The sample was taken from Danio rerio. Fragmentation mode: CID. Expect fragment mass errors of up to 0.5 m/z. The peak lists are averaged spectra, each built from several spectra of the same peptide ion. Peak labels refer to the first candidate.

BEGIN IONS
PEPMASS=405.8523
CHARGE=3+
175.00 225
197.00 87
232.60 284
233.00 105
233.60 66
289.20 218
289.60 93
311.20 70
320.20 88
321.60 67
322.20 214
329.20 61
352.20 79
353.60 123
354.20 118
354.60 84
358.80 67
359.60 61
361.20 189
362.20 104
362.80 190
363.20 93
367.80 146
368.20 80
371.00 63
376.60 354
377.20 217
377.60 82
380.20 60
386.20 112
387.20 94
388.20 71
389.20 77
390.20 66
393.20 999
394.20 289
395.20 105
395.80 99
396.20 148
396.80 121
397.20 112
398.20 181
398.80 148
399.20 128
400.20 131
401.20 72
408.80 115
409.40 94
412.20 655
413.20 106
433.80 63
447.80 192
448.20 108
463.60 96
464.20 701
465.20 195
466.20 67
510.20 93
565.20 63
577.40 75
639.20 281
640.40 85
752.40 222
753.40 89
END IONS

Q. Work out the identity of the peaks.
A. {"175.00": "y1", "289.20": "y5++", "311.20": "b5-H2O++", "320.20": "b5++", "322.20": "y2", "353.60": "y6++", "376.60": "b6++", "393.20": "y3", "394.20": "y3 13C", "412.20": "b7++", "447.80": "b8++", "464.20": "y4", "465.20": "y4 13C", "510.20": "b4", "577.40": "y5", "639.20": "b5", "752.40": "b6", "753.40": "b6 13C"}

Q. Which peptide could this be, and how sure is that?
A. NHEEELAAM(+15.99)R (prob. 0.99)

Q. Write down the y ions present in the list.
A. y1, y2, y3, y4, y5 and y6.

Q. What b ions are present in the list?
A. b4, b5, b6, b7 and b8.

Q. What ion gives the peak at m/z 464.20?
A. Peak at m/z 464.20, assigned y4: the last 4 residues (AAMR), charge 1+.

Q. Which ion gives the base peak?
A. The peak at m/z 393.20 is the ion y3, which here means the last 3 residues (AMR), charge 1+.